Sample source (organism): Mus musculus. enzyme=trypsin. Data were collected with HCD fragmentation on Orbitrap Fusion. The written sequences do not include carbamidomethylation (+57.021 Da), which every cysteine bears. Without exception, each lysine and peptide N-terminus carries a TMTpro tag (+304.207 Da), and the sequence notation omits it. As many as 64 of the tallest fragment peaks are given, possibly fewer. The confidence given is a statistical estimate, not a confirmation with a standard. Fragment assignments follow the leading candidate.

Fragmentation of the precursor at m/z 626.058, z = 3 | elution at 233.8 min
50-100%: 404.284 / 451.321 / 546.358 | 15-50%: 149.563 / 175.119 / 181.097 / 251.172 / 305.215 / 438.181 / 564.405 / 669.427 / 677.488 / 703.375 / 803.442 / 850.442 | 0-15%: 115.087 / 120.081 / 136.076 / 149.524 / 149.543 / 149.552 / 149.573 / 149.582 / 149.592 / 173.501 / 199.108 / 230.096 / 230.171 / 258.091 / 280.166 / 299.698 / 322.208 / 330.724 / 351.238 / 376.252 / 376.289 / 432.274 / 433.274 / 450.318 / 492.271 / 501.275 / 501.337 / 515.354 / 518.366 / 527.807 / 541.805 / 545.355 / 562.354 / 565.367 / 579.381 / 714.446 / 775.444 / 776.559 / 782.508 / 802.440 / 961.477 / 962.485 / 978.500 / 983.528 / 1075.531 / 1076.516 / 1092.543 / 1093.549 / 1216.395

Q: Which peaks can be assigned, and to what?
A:
451.321: y1
564.405: y2
677.488: y3
776.559: y4
376.252: b1
433.274: b2
546.358: b3
803.442: b5
983.528: b7-H2O
518.366: a3
775.444: a5
305.215: intact tag

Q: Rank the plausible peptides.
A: AGIPCPTVVLLK
Confidence: 99%
Further peaks fit a co-eluting peptide: VPPAINQFTQALDR (3+), giving y1 175.119, b2 501.337, b4 669.427, y6 703.375, b5 782.508, y7 850.442, y8 978.500, y9 1092.543